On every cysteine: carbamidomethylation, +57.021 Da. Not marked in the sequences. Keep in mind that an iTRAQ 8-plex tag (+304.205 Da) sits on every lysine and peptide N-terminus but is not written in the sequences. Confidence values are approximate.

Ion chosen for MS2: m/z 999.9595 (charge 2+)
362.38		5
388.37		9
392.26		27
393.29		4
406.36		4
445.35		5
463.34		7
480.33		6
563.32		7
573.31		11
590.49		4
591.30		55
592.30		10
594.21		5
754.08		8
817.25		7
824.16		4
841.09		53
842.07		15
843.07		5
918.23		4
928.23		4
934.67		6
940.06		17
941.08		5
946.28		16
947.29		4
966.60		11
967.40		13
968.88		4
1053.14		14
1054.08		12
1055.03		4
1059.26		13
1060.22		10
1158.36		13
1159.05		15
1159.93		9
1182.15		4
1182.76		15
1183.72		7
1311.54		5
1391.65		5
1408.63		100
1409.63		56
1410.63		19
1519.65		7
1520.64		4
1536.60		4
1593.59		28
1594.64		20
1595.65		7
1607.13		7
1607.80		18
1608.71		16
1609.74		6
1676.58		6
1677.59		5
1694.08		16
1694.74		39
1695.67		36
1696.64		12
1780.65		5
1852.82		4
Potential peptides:
* TGQPEELVSCSDCGR [0.99]
Modifications: only the fixed ones
Precursor error: -2.2 ppm
Explained intensity: 67%
Backbone bonds with an ion: 11 of 14
Precursor neutral mass: 1997.904 Da
Order not shown by the fragments: S11-D12, C13-R15
Explained peaks:
ion	m/z
y3	392.26
y3 isotope	393.29
b1	406.36
b2-H2O	445.35
b2	463.34
a3	563.32
b3-H2O	573.31
b3	591.30
b3 isotope	592.30
y5	594.21
y6	754.08
b5	817.25
y7-NH3	824.16
y7	841.09
y7 isotope	842.07
b6-H2O	928.23
y8	940.06
y8 isotope	941.08
b6	946.28
b6 isotope	947.29
y9	1053.14
y9 isotope	1054.08
b7	1059.26
b7 isotope	1060.22
b8	1158.36
y11	1311.54
y12	1408.63
y12 isotope	1409.63
y13-NH3	1519.65
y13-NH3 isotope	1520.64
y13	1536.60
y14	1593.59
y14 isotope	1594.64
b12	1607.80
b12 isotope	1608.71

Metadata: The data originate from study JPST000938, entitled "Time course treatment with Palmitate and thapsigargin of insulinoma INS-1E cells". The sample was sourced from Rattus rattus. Digestion: trypsin. Instrument and fragmentation method: LTQ Orbitrap Velos, CID. Expect fragment mass errors of up to 0.5 m/z.